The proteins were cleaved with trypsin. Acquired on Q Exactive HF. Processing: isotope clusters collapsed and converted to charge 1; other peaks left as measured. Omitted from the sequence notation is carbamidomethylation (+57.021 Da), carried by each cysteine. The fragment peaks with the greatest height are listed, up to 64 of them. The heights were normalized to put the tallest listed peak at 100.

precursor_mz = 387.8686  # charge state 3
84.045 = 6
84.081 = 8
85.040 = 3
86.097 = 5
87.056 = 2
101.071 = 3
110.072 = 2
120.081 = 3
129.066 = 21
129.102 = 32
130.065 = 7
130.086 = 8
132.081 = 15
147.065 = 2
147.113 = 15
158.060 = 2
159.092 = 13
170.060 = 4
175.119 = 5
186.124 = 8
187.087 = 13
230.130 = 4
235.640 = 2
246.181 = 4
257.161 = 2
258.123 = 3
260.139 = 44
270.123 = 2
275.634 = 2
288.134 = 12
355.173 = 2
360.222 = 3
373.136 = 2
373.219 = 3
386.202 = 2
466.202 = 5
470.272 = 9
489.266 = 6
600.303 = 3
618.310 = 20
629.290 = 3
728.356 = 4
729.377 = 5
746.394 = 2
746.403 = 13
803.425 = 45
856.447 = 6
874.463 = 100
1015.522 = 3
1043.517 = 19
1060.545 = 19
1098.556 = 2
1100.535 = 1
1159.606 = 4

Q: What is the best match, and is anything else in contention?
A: TWAGKEENVK
P(correct): 0.99

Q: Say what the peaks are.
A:
m/z 874.463: y8
m/z 803.425: y7
m/z 260.139: a2
m/z 129.102: y1-18
m/z 129.066: internal-AG
m/z 618.310: y5
m/z 1043.517: y9-17
m/z 1060.545: y9
m/z 147.113: y1
m/z 746.403: y6
m/z 159.092: imm W
m/z 288.134: b2
m/z 84.081: imm K-17
m/z 186.124: internal-GK
m/z 130.086: y1-17
m/z 856.447: y8-18
m/z 84.045: imm E-18
m/z 489.266: y4
m/z 729.377: y6-17
m/z 246.181: y2
m/z 230.130: internal-WA-28
m/z 360.222: y3
m/z 101.071: internal-AG-28
m/z 600.303: y5-18
m/z 258.123: internal-WA
m/z 257.161: internal-AGK
m/z 373.136: internal-EEN
m/z 386.202: internal-AGKE
m/z 87.056: imm N
m/z 270.123: b2-18

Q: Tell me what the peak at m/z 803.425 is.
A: The annotation at m/z 803.425 is y7, which stands for the last 7 residues (GKEENVK), charge 1+.

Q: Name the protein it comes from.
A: Fructose-bisphosphate aldolase 8, cytosolic (FBA8, Q9LF98), residues 307 to 316; the same sequence is also encoded elsewhere (other genes: 3).

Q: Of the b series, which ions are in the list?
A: b2.

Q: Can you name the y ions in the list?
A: y1, y2, y3, y4, y5, y6, y7, y8 and y9.